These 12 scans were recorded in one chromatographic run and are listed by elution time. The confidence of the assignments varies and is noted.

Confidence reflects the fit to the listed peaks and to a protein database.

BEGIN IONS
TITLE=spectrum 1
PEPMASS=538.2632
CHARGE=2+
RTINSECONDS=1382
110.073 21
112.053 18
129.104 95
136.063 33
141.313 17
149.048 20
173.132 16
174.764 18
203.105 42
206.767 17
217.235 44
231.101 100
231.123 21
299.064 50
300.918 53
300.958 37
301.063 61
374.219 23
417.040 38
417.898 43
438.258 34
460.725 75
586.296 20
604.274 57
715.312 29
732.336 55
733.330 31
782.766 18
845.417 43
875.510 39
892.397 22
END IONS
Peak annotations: 203.105 (a(2)+), 231.101 (b(2)+), 374.219 (y(3)+), 604.274 (y(5)+), 715.312 (y(6)-NH3+), 732.336 (y(6)+), 845.417 (y(7)+)
Sequence: TEIQN[Deamidated]DAQR (probable)
Backbone bonds with an ion: 4 of 8

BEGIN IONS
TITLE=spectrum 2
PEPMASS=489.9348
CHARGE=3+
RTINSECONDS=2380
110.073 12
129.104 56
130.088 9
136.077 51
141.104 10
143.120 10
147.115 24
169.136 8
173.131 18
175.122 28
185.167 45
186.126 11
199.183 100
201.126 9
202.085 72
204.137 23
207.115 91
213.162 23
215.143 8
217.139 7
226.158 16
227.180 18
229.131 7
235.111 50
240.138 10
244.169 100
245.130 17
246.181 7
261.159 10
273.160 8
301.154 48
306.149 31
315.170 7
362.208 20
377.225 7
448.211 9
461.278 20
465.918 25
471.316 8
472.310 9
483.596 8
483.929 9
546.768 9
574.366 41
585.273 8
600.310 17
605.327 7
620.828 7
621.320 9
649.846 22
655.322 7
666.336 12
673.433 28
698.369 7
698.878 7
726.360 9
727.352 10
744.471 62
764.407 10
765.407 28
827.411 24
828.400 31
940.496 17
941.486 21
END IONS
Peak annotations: 110.073 (imm(H)), 129.104 (y(1)-H2O+), 130.088 (y(1)-NH3+), 147.115 (y(1)+), 186.126 (y(2)-H2O+), 199.183 (a(2)+), 204.137 (y(2)+), 227.180 (b(2)+), 315.170 (y(3)-H2O+), 448.211 (y(4)+), 585.273 (y(5)+), 621.320 (y(12)++), 727.352 (y(7)+), 828.400 (y(8)+), 941.486 (y(9)+)
Sequence: LISNVITAAHN[Deamidated]EGK (probable)
Backbone bonds with an ion: 8 of 13

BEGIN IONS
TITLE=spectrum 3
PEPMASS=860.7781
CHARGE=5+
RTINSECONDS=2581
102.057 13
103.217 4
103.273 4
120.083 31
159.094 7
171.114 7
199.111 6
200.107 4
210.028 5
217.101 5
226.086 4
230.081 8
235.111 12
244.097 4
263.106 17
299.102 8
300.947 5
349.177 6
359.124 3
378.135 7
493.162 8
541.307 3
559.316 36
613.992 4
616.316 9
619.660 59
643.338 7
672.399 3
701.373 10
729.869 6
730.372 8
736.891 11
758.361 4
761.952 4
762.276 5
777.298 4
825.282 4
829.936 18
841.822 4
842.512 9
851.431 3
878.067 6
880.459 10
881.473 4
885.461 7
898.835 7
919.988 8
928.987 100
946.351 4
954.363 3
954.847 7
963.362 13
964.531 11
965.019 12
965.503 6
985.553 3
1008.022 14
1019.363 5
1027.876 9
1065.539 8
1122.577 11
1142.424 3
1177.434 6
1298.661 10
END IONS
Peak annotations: 102.057 (imm(E)), 120.083 (imm(F)), 159.094 (imm(W)), 171.114 (int PT-CO), 199.111 (int PT), 200.107 (int AQ), 226.086 (int EN-H2O), 230.081 (int ND), 235.111 (a(2)+), 244.097 (int EN), 263.106 (b(2)+), 349.177 (y(3)+), 359.124 (int DEN), 378.135 (b(3)+), 493.162 (b(4)+), 541.307 (y(5)-H2O+), 559.316 (y(5)+), 619.660 (y(17)+++), 643.338 (y(18)+++), 672.399 (y(6)+), 701.373 (y(13)++), 736.891 (y(14)++), 777.298 (b(13)++), 825.282 (b(7)+), 829.936 (y(15)++), 841.822 (b(14)++), 880.459 (y(16)++), 898.835 (b(15)++), 919.988 (y(17)-H2O++), 928.987 (y(17)++), 954.363 (b(16)-H2O++), 954.847 (b(16)-NH3++), 963.362 (b(16)++), 985.553 (y(9)+), 1008.022 (y(19)++), 1019.363 (b(17)-NH3++), 1027.876 (b(17)++), 1065.539 (y(20)++), 1142.424 (b(19)++)
Sequence: FDDDSNMNQSHFDENEENDSAPTWAAAHHNAQIPISDK selected as M+2 (probable)
Backbone bonds with an ion: 21 of 37; Protein: DUF4097 family beta strand repeat protein (KII88_04085, A0AB35FYN7); Position in protein: 148-185; Organism: Leuconostoc gelidum

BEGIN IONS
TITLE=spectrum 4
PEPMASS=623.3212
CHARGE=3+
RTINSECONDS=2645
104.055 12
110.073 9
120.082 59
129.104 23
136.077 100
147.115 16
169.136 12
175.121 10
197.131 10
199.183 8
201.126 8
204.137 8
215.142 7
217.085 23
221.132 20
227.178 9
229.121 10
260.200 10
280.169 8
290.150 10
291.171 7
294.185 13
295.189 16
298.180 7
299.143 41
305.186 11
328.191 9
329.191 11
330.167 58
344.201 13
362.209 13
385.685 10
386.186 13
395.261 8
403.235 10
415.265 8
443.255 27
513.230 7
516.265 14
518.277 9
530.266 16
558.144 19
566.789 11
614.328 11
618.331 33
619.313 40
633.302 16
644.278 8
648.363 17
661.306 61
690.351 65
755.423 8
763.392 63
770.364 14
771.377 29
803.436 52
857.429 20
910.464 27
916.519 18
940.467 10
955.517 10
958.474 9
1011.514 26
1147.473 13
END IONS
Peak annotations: 104.055 (imm(M)), 120.082 (imm(F)), 129.104 (y(1)-H2O+), 147.115 (y(1)+), 260.200 (y(2)+), 280.169 (int PVT-H2O), 298.180 (int PVT), 530.266 (b(5)+), 644.278 (b(6)-NH3+), 648.363 (y(6)+), 661.306 (b(6)+), 763.392 (y(7)+), 857.429 (b(8)+), 910.464 (y(8)+), 940.467 (b(9)-H2O+), 958.474 (b(9)+), 1011.514 (y(9)+)
Sequence: KASENMPVTFN[Deamidated]GTTELK (probable)
Backbone bonds with an ion: 8 of 16

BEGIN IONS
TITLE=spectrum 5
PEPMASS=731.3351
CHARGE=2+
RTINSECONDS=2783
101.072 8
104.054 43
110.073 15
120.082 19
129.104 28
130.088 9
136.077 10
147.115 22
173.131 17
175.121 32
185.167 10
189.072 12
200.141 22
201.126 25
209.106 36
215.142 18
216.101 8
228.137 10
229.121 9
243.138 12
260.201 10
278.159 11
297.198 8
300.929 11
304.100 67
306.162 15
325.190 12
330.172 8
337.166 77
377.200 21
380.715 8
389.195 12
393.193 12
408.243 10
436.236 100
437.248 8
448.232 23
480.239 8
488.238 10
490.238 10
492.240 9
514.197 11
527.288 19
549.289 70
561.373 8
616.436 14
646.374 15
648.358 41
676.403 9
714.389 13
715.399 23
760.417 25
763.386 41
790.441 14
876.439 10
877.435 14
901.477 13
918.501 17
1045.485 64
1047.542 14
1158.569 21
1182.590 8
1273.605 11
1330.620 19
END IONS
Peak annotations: 104.054 (imm(M)), 175.121 (y(1)+), 189.072 (b(2)+), 304.100 (b(3)+), 306.162 (y(2)+), 377.200 (y(3)+), 448.232 (y(4)+), 514.197 (b(5)+), 549.289 (y(5)+), 648.358 (y(6)+), 763.386 (y(7)+), 877.435 (y(8)+), 1045.485 (y(10)+), 1158.569 (y(11)+), 1273.605 (y(12)+), 1330.620 (y(13)+)
Sequence: MGDLN[Ammonia-loss]ANDVTAAMR (likely)

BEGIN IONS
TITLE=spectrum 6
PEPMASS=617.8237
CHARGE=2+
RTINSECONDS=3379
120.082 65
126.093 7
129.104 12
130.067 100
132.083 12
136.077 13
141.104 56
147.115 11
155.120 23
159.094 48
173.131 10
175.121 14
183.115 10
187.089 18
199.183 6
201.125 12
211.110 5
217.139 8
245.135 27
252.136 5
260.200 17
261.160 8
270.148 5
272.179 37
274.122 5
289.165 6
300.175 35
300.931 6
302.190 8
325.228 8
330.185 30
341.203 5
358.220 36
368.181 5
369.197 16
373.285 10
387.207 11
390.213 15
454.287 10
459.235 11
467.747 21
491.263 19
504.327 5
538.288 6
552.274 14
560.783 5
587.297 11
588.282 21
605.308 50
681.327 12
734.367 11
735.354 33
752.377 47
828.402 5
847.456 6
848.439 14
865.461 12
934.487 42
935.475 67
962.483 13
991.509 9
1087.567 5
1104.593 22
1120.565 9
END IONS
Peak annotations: no ion series assigned
Sequence: unidentified

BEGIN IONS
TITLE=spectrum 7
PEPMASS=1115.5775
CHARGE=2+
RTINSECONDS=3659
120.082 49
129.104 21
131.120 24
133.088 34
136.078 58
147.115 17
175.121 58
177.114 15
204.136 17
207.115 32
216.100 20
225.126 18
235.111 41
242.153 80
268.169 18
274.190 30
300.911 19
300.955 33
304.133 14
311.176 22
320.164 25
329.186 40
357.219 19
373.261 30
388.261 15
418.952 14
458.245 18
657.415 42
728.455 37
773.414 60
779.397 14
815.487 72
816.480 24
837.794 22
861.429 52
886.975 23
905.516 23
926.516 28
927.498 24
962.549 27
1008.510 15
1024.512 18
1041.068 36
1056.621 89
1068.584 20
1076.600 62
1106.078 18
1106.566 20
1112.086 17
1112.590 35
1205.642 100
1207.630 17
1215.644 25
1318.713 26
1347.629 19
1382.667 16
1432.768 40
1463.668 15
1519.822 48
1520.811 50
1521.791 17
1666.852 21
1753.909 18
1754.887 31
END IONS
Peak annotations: 120.082 (imm(F)), 175.121 (y(1)+), 207.115 (int SF-CO), 216.100 (int QS), 225.126 (b(2)-NH3+), 235.111 (int SF), 242.153 (b(2)+), 274.190 (y(2)+), 311.176 (b(3)-H2O+), 329.186 (b(3)+), 373.261 (y(3)+), 458.245 (b(4)-H2O+), 657.415 (y(6)+), 728.455 (y(7)+), 779.397 (b(7)-H2O+), 815.487 (y(8)+), 962.549 (y(9)+), 1024.512 (b(9)+), 1076.600 (y(10)+), 1106.078 (precursor-H2O++), 1106.566 (precursor-NH3++), 1205.642 (y(11)+), 1318.713 (y(12)+), 1432.768 (y(13)+), 1519.822 (y(14)+), 1666.852 (y(15)+), 1753.909 (y(16)+)
Sequence: IQSFSFSNIENFSAGNLVVR selected as M+1 (probable)
Backbone bonds with an ion: 16 of 19

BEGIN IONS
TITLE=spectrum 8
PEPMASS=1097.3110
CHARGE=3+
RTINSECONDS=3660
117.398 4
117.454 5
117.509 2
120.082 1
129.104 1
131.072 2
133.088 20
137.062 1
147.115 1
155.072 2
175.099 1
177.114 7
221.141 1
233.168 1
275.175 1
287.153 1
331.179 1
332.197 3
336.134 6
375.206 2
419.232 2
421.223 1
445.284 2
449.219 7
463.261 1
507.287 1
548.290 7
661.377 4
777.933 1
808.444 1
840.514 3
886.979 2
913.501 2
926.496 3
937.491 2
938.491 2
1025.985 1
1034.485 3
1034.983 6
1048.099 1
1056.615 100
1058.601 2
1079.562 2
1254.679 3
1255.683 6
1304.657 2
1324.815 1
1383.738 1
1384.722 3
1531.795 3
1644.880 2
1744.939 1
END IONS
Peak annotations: 129.104 (y(1)-H2O+), 147.115 (y(1)+), 332.197 (y(3)+), 445.284 (y(4)+), 777.933 (y(15)++)
Sequence: IERLLTIMAHLTDIIKIGGTQVPSELIQGK selected as M+2 (possible)

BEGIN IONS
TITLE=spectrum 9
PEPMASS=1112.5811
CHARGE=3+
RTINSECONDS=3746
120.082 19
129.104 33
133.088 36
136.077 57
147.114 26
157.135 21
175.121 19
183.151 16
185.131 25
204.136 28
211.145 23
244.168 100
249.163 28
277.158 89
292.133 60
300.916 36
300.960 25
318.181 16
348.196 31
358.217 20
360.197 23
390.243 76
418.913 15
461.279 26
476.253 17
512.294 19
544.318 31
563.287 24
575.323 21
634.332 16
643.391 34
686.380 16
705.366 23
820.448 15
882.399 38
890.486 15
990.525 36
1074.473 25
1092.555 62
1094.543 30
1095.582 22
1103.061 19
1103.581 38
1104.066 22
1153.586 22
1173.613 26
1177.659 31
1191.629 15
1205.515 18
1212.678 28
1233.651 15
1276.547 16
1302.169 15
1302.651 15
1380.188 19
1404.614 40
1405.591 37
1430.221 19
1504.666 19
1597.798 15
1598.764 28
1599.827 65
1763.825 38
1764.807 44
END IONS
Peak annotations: 120.082 (imm(F)), 129.104 (y(1)-H2O+), 136.077 (imm(Y)), 147.114 (y(1)+), 157.135 (a(2)+), 185.131 (b(2)+), 244.168 (y(2)+), 348.196 (b(3)+), 476.253 (b(4)+), 563.287 (y(5)+), 575.323 (b(5)+), 634.332 (y(6)+), 705.366 (y(7)+), 990.525 (y(10)+), 1153.586 (y(11)+)
Sequence: AIYQVAQQEGIHADIVSGGELYTALAAGFDPK selected as M+3 (likely) or AIYQVAQ[Deamidated]QEGIHADIVSGGELYTALAAGFDPK selected as M+2 (unlikely) or AIYQVAQQ[Deamidated]EGIHADIVSGGELYTALAAGFDPK selected as M+2 (unlikely)

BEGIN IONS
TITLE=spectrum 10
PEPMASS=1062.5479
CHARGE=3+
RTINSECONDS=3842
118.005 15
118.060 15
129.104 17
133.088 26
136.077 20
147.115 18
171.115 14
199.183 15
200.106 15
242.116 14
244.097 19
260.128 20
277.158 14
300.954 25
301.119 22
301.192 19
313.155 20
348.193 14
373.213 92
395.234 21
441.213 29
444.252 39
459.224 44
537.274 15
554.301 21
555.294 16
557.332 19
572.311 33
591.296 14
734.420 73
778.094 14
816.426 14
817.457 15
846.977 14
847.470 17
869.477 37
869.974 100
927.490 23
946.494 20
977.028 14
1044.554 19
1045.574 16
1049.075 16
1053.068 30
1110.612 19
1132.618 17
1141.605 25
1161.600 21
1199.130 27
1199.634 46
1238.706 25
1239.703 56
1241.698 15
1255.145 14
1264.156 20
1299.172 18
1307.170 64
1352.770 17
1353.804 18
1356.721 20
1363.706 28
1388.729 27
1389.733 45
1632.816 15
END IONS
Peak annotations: 129.104 (y(1)-H2O+), 136.077 (imm(Y)), 147.115 (y(1)+), 242.116 (b(3)-H2O+), 260.128 (b(3)+), 301.119 (int N[Deamidated]GQ), 313.155 (b(4)-H2O+), 373.213 (y(3)+), 441.213 (b(5)-H2O+), 444.252 (y(4)+), 459.224 (b(5)+), 554.301 (b(6)-H2O+), 557.332 (y(5)+), 572.311 (b(6)+), 846.977 (y(16)++), 1049.075 (y(19)++), 1110.612 (y(10)+), 1132.618 (y(21)-H2O++), 1141.605 (y(21)++), 1199.130 (y(22)++), 1199.634 (y(22)++ isotope), 1255.145 (y(23)-NH3++), 1307.170 (y(24)++), 1363.706 (y(25)++)
Sequence: TGTAQISEN[Deamidated]GQYLQGLNNAIHSVMVLAPEK selected as M+1 (probable)
Backbone bonds with an ion: 12 of 29; Protein: PASTA domain-containing protein (KII88_03800, A0AB35FYF2); Position in protein: 531-560; Organism: Leuconostoc gelidum

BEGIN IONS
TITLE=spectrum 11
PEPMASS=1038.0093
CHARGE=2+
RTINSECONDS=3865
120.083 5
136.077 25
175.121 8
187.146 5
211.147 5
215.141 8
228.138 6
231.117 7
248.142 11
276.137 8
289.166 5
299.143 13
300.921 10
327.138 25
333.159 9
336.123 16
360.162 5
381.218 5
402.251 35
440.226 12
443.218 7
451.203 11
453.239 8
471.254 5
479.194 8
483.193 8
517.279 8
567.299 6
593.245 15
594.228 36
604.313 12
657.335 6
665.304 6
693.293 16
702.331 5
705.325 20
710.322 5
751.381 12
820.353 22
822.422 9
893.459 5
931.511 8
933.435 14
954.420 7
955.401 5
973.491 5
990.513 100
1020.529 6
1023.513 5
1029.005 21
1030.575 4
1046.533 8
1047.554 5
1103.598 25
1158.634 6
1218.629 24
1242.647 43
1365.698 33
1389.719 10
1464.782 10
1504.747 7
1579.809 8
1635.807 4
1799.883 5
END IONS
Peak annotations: 120.083 (imm(F)), 136.077 (imm(Y)), 175.121 (y(1)+), 289.166 (y(2)+), 299.143 (a(2)+), 327.138 (b(2)+), 360.162 (int LMD), 440.226 (b(3)+), 705.325 (y(6)+), 820.353 (y(7)+), 933.435 (y(8)+), 1029.005 (precursor-H2O++), 1046.533 (y(9)+), 1242.647 (y(11)+), 1389.719 (y(12)+), 1504.747 (y(13)+)
Sequence: YYLMDFPVLLN[Deamidated]GETENR (confident)
Backbone bonds with an ion: 11 of 16

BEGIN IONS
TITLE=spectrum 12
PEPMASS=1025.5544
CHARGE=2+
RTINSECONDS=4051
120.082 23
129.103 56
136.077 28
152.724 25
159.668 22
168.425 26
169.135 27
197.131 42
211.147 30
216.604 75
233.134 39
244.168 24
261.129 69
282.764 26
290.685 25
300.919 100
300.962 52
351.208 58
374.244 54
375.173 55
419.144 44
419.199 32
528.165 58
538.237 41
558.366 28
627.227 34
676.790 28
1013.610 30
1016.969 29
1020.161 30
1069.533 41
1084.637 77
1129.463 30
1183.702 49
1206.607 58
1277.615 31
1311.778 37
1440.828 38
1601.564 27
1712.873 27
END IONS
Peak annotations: 129.103 (y(1)-H2O+), 136.077 (imm(Y)), 197.131 (b(2)-CH4SO+), 233.134 (a(2)+), 261.129 (b(2)+), 374.244 (y(4)+), 375.173 (b(3)+), 538.237 (b(4)+), 558.366 (y(6)+), 1013.610 (y(10)+), 1084.637 (y(11)+), 1183.702 (y(12)+), 1311.778 (y(13)+), 1440.828 (y(14)+)
Sequence: M[Oxidation]LNYAEQVANDLLAIGAVK selected as M+1 (confident)
Backbone bonds with an ion: 10 of 18; Protein: Orotate phosphoribosyltransferase (pyrE, A0ABS7V3U6); Position in protein: 1-19; Organism: Leuconostoc gelidum

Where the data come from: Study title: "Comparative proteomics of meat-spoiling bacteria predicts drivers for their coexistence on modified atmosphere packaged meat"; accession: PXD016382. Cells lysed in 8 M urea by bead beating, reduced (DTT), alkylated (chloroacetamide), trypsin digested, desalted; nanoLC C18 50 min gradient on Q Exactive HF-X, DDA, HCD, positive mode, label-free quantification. The sample was digested using trypsin. MS/MS on Q Exactive HF-X, fragmentation by HCD.